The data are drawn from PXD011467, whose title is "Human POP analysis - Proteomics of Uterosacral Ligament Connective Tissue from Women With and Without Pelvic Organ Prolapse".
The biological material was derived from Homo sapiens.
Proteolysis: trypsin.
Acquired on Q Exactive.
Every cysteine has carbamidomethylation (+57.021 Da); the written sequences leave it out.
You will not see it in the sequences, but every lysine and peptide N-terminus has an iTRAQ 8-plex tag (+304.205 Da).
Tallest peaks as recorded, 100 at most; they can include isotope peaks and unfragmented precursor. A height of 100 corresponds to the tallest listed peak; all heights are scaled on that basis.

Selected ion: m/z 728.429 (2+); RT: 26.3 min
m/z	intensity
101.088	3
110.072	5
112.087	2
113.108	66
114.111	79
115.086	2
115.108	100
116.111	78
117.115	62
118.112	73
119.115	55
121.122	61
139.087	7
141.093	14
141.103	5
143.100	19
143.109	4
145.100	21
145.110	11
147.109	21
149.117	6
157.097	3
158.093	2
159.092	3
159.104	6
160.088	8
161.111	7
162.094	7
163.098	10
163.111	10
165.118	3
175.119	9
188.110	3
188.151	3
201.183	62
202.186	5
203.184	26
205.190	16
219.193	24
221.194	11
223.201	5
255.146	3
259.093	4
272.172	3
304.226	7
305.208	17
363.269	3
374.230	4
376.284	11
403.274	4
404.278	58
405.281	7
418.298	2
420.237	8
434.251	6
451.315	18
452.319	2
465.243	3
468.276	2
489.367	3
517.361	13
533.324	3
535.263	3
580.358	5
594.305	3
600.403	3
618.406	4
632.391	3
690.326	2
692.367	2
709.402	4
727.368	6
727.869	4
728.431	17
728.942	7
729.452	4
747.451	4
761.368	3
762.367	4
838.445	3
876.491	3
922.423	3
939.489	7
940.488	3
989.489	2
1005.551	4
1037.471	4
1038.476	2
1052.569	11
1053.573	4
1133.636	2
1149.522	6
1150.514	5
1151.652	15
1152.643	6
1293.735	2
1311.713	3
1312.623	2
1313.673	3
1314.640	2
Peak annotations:
| m/z | ion |
|---|---|
| 113.108 | reporter ion |
| 114.111 | reporter ion |
| 115.108 | reporter ion |
| 116.111 | reporter ion |
| 117.115 | reporter ion |
| 118.112 | reporter ion |
| 119.115 | reporter ion |
| 121.122 | reporter ion |
| 305.208 | cleaved tag |
| 376.284 | a1 |
| 404.278 | b1 |
| 405.281 | b1 iso1 |
| 451.315 | y1 |
| 452.319 | y1 iso1 |
| 489.367 | a2 |
| 517.361 | b2 |
| 580.358 | y2 |
| 600.403 | b3-H2O |
| 618.406 | b3 |
| 692.367 | y3-NH3 |
| 709.402 | y3 |
| 747.451 | b4 |
| 838.445 | y4 |
| 876.491 | b5 |
| 939.489 | y5 |
| 940.488 | y5 iso1 |
| 1052.569 | y6 |
| 1053.573 | y6 iso1 |
What it could be: {"VITEEEK": 0.98}
PTMs: only the fixed ones | Formula: C50[13C]14H110N14[15N]2O21 | Explained intensity: 60% | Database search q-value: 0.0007